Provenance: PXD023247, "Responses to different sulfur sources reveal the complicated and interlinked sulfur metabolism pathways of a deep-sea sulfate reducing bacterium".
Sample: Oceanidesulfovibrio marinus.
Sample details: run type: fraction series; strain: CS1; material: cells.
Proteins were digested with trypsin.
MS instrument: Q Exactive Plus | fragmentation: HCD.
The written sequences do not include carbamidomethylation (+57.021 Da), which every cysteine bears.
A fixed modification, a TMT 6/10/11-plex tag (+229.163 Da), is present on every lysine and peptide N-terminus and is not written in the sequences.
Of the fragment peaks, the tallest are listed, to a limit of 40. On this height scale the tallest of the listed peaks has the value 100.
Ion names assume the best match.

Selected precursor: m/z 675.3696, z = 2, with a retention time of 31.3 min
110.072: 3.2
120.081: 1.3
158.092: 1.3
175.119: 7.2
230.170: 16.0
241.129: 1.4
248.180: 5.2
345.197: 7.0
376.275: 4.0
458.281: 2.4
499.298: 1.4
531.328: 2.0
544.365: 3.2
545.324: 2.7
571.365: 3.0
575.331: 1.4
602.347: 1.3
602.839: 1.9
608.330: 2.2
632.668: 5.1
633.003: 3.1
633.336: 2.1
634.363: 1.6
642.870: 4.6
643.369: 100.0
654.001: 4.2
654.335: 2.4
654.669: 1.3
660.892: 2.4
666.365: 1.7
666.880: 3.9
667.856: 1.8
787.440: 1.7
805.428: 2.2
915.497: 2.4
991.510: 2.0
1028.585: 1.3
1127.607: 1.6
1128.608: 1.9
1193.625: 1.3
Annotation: y1 175.12 | b1 345.20 | b2 458.28 | b3 571.37 | b5 787.44 | b6 915.50 | b7 1028.59 | y1-NH3 158.09 | y4-CH4SO 499.30 | precursor-CH4SO²⁺ 643.37 | precursor-H2O²⁺ 666.37 | cleaved tag 230.17
Candidate sequences:
1. DLISEQLM[Oxidation]R (90%)
Modified residues: oxidation on M8 | Monoisotopic mass: 1348.7223 Da | Error: +1.7 ppm | Cleavages seen: 7 of 8 | Species: Oceanidesulfovibrio marinus | Order not fixed by the main ion series: S4-E5